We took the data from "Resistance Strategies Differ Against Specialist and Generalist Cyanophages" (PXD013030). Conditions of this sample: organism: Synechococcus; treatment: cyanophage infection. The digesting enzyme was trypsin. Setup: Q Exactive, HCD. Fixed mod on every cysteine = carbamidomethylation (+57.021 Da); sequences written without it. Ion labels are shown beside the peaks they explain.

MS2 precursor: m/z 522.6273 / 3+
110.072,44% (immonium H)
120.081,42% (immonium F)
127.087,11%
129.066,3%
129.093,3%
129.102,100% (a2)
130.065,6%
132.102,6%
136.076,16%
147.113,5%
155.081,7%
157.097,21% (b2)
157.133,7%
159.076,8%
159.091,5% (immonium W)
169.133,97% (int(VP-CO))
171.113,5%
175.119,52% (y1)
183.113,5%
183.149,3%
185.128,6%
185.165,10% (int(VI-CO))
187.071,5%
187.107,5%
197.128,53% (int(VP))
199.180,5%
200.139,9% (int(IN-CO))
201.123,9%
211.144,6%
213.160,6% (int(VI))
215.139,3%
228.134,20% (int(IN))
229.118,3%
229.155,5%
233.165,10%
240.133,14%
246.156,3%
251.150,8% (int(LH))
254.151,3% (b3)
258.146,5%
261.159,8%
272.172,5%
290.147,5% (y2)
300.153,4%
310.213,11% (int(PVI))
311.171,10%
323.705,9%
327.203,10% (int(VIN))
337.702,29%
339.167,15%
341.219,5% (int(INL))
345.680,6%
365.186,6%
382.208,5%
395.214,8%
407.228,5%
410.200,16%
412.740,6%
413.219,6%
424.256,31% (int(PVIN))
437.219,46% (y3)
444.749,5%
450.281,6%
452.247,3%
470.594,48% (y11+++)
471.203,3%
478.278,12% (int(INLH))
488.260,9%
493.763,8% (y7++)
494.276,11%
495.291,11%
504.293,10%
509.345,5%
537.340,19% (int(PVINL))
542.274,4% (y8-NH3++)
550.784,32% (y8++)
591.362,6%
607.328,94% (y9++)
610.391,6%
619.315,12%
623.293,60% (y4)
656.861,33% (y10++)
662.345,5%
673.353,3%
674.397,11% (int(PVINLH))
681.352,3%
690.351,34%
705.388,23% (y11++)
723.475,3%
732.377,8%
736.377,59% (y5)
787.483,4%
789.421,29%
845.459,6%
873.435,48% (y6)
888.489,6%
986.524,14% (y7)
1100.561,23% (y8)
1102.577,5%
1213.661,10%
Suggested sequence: GVPVINLHLWFDR - 50%; or GVPVINIHLWFDR - 50%
The I/L forms fit the peaks equally well.
Neutral mass: 1564.860 Da